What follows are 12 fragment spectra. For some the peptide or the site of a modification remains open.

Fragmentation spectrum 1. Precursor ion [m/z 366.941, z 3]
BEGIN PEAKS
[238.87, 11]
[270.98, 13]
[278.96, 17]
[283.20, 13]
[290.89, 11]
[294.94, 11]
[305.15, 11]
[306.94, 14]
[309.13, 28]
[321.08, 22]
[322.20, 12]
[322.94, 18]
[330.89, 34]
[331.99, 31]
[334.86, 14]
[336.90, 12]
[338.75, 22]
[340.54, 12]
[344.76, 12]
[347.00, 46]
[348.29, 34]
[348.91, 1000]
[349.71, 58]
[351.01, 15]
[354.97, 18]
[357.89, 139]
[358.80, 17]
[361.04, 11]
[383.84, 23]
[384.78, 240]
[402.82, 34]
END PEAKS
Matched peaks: -
Match: none found

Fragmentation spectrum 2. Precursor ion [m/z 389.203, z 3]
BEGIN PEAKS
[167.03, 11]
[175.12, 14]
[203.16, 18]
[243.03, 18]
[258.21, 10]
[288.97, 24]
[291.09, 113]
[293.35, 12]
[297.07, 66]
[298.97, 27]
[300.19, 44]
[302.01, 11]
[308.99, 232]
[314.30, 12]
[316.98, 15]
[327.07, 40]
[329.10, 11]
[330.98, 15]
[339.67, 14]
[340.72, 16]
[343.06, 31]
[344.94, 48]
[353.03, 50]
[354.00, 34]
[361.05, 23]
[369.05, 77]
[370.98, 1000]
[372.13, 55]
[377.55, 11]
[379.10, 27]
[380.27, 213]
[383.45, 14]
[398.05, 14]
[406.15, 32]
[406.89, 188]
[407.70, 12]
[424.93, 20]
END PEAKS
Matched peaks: -
Match: no peptide assigned

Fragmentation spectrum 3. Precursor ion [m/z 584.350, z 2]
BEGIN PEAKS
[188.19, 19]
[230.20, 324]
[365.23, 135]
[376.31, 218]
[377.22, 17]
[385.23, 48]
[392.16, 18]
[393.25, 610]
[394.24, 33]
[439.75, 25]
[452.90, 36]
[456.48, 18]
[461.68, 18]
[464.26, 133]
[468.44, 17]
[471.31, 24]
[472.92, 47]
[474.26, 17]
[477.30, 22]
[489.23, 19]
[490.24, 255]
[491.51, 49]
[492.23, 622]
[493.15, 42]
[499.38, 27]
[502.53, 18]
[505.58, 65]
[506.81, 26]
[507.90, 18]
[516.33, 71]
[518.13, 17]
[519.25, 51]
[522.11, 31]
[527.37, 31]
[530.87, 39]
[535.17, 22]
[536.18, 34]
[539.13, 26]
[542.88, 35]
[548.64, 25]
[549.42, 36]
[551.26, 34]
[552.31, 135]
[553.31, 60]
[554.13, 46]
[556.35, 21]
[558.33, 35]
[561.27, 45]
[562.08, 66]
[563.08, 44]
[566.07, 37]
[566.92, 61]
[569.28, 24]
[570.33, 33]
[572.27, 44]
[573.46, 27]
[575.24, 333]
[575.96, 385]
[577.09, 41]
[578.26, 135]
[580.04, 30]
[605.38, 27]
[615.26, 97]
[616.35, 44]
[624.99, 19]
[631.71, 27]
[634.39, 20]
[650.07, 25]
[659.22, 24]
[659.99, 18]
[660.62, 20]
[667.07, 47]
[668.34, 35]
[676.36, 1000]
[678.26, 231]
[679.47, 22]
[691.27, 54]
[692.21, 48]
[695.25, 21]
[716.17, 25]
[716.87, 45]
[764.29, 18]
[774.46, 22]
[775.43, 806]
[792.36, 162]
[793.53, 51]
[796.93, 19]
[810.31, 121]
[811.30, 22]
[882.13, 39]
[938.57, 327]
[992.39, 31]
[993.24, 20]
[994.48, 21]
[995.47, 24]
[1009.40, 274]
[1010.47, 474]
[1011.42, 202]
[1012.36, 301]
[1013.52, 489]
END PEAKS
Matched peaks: -
Match: unidentified

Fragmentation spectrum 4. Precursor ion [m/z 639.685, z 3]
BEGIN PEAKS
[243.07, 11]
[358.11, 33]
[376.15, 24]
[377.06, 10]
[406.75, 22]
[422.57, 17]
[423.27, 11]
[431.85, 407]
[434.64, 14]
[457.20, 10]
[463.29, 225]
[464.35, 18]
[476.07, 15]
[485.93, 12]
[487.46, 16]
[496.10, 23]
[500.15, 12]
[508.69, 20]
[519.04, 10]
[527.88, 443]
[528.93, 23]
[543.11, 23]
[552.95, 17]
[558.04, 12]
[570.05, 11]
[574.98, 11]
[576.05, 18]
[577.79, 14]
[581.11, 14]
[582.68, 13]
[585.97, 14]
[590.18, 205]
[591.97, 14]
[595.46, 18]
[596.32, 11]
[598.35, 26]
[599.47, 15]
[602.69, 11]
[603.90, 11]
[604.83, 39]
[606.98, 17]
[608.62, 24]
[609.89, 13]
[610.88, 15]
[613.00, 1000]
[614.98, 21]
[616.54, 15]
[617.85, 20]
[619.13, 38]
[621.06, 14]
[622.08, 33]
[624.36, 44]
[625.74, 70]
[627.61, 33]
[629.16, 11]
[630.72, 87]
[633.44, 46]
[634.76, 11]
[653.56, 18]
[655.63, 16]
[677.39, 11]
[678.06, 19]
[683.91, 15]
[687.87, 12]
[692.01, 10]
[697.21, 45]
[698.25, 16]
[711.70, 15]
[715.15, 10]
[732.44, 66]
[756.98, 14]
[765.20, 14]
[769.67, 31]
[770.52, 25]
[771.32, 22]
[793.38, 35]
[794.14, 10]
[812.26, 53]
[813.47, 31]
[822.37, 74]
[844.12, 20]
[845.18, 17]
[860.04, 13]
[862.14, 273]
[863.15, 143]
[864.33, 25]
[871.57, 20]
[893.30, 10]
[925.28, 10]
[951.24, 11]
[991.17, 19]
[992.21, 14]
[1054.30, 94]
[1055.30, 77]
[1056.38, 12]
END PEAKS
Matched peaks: [(376.15, "y1"), (812.26, "b5"), (463.29, "b6++"), (1054.30, "b7"), (527.88, "b7++"), (697.21, "b4-H2O"), (608.62, "b9-H3PO4++"), (698.25, "b4-H2O isotope"), (1055.30, "b7 isotope")]
Match: [+229.1629]-FGS[+79.9663]NPLEFLRAK[+229.1629] 0.35

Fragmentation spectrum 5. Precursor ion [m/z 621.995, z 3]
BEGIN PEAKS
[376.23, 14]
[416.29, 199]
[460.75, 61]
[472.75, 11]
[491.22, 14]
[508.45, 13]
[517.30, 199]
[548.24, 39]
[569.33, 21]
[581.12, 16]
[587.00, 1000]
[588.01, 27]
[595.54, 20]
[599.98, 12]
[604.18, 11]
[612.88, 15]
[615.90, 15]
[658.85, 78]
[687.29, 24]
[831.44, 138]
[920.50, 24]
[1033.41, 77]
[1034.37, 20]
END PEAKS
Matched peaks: [(376.23, "y1"), (491.22, "y2"), (548.24, "y3"), (831.44, "y6"), (416.29, "y6++"), (920.50, "b7"), (460.75, "b7++"), (1033.41, "b8"), (517.30, "b8++"), (658.85, "b11++"), (687.29, "b12++"), (1034.37, "b8 isotope")]
Match: [+229.1629]-TSSQTDALPDAGDK[+229.1629] 0.99

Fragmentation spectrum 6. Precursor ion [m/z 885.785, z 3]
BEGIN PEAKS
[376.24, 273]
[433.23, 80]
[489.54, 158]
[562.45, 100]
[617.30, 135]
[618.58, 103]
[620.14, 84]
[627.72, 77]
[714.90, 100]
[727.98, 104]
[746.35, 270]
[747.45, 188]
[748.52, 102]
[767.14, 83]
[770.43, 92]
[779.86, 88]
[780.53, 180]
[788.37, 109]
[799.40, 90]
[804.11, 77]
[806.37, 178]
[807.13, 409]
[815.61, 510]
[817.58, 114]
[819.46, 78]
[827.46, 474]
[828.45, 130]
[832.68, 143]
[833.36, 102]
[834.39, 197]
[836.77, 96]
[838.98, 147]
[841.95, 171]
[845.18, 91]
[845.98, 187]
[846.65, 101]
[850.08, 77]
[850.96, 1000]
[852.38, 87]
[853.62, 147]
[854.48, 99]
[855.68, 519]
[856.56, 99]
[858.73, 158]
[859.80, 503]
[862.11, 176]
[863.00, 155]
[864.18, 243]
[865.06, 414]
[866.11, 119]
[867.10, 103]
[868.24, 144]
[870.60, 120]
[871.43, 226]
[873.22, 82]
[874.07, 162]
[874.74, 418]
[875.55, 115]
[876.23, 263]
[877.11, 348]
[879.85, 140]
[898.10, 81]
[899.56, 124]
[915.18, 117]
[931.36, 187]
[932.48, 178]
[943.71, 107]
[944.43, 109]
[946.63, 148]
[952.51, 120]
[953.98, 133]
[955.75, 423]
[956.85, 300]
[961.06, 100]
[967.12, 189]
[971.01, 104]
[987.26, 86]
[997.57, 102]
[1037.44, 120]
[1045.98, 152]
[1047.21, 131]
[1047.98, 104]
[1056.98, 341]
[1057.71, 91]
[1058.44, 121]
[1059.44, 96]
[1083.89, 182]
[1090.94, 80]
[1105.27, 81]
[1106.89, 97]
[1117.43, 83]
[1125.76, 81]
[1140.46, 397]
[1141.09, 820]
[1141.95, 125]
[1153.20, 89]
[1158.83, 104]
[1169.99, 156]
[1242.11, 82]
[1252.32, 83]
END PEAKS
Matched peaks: -
Match: unassigned

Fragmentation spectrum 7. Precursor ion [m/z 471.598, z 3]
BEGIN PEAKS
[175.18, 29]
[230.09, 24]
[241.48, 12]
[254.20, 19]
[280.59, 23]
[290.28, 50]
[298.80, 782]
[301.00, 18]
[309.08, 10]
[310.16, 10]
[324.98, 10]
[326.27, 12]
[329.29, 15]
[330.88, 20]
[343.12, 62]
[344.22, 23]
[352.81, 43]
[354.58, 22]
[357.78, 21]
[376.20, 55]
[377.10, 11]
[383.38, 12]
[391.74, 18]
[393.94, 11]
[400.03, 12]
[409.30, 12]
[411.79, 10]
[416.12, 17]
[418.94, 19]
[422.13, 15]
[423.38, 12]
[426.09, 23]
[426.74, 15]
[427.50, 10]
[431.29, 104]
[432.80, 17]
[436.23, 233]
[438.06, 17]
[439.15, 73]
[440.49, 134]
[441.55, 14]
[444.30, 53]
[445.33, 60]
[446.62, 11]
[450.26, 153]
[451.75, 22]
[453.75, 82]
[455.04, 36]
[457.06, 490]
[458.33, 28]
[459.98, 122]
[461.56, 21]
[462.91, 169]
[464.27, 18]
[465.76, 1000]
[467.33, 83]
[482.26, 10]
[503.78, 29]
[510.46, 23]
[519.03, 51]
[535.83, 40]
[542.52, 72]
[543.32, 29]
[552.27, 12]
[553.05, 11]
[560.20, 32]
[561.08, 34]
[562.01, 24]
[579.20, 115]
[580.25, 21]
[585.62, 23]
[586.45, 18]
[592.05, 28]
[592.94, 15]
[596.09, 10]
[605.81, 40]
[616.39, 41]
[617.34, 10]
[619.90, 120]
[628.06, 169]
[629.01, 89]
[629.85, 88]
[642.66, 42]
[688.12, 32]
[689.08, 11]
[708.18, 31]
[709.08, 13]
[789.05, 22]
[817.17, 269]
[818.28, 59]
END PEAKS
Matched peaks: [(175.18, "y1"), (343.12, "y3"), (298.80, "y5++"), (560.20, "b4"), (535.83, "b8++"), (619.90, "b10++"), (445.33, "a3"), (465.76, "parent-H2O+++")]
Match: [+229.1629]-VSGSQEPRPAR 0.60

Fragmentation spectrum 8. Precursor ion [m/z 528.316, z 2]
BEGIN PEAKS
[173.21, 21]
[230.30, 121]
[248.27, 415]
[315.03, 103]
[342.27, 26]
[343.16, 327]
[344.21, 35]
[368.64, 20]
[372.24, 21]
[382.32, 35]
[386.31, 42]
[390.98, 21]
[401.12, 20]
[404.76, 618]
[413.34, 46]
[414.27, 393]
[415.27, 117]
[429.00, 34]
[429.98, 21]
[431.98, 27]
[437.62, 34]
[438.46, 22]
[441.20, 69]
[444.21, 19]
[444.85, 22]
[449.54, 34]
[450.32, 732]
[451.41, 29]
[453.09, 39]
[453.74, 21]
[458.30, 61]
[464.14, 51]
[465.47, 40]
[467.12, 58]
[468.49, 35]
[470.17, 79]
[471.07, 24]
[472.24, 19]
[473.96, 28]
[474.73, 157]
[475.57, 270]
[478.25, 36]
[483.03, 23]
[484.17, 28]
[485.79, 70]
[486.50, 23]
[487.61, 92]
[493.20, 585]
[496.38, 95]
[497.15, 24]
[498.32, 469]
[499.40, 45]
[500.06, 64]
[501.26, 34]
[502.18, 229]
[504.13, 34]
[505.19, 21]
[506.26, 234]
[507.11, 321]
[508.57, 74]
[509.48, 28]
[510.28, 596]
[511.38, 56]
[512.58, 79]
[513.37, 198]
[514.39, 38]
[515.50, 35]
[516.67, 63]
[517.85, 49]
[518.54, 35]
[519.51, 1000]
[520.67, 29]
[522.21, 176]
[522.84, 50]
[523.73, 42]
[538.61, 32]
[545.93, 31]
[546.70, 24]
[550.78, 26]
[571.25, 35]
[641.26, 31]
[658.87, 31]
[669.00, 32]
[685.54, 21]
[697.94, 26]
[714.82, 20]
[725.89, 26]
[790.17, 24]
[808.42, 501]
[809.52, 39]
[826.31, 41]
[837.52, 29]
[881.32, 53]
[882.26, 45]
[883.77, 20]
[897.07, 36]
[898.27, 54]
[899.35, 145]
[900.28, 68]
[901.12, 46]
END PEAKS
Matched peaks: -
Match: not identified

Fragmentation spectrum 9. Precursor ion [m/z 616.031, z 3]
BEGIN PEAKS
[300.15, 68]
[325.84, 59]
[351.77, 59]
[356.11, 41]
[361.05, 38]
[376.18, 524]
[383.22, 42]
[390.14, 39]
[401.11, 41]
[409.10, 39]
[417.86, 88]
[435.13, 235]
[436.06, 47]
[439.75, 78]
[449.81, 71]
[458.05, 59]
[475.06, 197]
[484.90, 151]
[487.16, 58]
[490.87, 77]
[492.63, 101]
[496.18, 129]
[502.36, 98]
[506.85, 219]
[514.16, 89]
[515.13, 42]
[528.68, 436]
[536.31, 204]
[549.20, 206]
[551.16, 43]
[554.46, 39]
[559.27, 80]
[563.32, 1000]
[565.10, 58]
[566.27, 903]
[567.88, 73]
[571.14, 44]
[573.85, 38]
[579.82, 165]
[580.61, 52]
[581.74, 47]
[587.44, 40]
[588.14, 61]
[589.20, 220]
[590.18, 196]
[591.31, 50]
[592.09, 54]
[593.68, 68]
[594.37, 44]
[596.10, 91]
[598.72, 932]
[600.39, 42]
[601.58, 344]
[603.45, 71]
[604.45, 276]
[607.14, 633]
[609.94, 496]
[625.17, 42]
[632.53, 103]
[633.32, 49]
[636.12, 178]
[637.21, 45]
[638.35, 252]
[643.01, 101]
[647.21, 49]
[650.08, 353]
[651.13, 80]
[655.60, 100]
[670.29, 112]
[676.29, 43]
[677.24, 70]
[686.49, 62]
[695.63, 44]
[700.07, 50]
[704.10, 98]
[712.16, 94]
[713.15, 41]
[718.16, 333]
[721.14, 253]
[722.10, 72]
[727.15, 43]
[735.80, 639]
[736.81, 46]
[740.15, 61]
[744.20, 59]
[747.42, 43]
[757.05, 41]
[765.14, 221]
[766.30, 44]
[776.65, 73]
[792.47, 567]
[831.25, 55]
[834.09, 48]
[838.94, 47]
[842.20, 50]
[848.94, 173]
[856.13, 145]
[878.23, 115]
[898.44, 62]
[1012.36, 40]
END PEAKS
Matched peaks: [(376.18, "y1"), (650.08, "y4"), (721.14, "y5"), (417.86, "y6++"), (559.27, "y9++"), (1012.36, "b7"), (506.85, "b7++"), (563.32, "b8++"), (598.72, "b9++"), (735.80, "b12++"), (704.10, "y5-NH3"), (712.16, "b4-NH3"), (609.94, "parent-H2O+++"), (651.13, "y4 isotope"), (713.15, "b4-NH3 isotope"), (722.10, "y5 isotope")]
Match: [+229.1629]-VRFPVPSLAGC[+57.0215]GK[+229.1629] 0.40

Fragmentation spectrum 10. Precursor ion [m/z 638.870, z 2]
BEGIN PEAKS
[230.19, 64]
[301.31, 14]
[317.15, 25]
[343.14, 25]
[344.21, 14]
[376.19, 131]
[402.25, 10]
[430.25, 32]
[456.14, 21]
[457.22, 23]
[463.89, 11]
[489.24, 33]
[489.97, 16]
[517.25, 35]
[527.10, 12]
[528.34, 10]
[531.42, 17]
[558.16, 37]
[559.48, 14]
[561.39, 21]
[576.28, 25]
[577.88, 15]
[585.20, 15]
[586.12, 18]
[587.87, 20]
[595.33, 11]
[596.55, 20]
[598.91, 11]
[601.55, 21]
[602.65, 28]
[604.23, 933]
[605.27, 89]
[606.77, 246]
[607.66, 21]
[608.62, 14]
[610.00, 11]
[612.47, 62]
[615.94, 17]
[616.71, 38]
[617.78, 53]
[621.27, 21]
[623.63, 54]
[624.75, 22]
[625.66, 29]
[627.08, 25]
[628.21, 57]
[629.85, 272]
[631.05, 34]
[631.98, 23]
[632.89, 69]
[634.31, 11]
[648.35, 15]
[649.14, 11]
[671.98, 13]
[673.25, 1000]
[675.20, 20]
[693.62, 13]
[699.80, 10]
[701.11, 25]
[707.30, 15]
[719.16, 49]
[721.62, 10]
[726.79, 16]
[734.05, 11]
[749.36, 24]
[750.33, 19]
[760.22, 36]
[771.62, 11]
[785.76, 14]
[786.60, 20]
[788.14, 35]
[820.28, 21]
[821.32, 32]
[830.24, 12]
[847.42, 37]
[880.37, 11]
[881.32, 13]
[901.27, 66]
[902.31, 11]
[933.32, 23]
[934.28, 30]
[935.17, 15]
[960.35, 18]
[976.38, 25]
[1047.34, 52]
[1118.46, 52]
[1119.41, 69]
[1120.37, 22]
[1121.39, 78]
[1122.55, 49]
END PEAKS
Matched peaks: [(376.19, "y1"), (604.23, "y3"), (719.16, "y4"), (847.42, "y5"), (317.15, "b1"), (430.25, "b2"), (558.16, "b3"), (673.25, "b4"), (901.27, "b6"), (489.24, "y2-H2O"), (629.85, "parent-H2O++"), (605.27, "y3 isotope"), (902.31, "b6 isotope")]
Match: [+229.1629]-SLQDPMK[+229.1629] 0.50

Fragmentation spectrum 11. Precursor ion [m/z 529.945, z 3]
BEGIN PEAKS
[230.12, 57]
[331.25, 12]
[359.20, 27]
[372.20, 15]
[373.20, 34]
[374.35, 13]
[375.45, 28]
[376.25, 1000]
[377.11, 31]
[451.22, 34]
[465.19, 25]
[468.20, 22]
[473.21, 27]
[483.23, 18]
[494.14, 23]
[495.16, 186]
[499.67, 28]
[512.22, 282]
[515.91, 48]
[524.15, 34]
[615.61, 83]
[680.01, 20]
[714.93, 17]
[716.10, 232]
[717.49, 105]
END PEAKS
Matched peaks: -
Match: no reliable match

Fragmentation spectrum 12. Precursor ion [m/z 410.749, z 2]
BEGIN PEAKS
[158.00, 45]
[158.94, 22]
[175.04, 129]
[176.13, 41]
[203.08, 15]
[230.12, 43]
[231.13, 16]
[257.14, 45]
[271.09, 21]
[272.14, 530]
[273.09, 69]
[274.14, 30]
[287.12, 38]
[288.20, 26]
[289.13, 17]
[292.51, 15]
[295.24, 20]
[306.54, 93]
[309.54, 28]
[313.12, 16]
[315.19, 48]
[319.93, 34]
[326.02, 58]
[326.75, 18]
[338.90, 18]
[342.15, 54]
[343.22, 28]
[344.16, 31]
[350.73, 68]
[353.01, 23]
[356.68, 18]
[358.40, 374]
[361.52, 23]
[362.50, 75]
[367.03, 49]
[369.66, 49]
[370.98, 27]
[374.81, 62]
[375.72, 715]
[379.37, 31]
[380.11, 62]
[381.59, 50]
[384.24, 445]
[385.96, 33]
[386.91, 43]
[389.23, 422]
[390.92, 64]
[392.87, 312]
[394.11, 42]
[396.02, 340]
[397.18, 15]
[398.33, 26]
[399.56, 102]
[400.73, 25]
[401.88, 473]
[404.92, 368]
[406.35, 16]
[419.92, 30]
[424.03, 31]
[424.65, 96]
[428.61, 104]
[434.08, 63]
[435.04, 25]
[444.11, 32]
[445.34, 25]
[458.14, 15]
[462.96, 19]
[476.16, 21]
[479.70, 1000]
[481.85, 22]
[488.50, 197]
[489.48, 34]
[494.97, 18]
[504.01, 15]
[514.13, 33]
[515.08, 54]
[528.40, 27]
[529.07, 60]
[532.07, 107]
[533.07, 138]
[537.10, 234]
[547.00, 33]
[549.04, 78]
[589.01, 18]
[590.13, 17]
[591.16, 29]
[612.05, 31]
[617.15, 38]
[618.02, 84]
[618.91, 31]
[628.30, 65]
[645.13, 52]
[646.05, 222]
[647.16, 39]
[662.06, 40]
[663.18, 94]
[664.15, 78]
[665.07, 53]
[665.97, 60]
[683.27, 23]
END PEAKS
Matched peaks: -
Match: no confident match

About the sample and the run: The sample is from Mus musculus. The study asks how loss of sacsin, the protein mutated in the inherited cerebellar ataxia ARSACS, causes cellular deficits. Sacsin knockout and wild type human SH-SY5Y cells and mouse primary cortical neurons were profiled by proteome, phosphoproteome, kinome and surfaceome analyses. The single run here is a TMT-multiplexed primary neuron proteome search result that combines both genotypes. Enzyme: trypsin. Tandem mass spectra were obtained by CID. Fragment m/z values are accurate only to about 0.5.